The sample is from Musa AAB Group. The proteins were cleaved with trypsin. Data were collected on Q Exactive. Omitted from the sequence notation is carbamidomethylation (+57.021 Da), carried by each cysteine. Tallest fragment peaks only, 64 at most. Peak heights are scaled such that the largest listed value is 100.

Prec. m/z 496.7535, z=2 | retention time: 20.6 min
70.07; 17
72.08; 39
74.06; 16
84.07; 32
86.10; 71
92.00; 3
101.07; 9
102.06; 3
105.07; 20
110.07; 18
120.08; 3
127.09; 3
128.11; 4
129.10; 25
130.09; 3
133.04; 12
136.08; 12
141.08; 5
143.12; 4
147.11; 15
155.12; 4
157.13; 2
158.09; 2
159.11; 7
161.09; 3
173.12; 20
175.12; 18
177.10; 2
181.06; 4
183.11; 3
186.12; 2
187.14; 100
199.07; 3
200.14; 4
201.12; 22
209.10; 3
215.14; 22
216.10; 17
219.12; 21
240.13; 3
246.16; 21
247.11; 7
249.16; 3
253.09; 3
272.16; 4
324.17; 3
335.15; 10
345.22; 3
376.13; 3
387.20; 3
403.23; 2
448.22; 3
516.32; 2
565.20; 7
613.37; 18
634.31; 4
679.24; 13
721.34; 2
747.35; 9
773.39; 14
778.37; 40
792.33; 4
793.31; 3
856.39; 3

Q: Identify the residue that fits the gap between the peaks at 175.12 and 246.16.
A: With a residue mass of 71.04, alanine (A) matches the gap of 71.04.

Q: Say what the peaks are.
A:
175.12,y1
246.16,y2
448.22,y4
634.31,y6
721.34,y7
778.37,y8
215.14,b2
272.16,b3
747.35,b8
158.09,y1-17
74.06,a1
187.14,a2
72.08,imm V
86.10,imm L/I

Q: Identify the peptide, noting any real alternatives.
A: {"TLGSSVSDAR": "99%"}